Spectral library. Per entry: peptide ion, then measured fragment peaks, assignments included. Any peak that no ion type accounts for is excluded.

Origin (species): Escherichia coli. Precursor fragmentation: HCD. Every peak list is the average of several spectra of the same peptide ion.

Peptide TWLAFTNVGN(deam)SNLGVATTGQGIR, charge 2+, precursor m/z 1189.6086
175.119 (175) = y1
260.140 (164) = a2
288.134 (547) = b2
345.224 (123) = y3
401.218 (399) = b3
462.234 (70) = int FTNV
472.256 (226) = b4
473.267 (71) = b4 M+1
530.307 (198) = y5
631.352 (201) = y6
732.398 (239) = y7
803.435 (527) = y8
817.396 (83) = b7-NH3
902.496 (93) = y9
915.471 (100) = b8-H2O
933.481 (235) = b8
959.528 (419) = y10
1072.603 (127) = y11
1186.658 (126) = y12
1273.689 (291) = y13
1388.711 (211) = y14
1445.734 (999) = y15
1544.805 (156) = y16
1759.870 (106) = y18
Certainty: 99%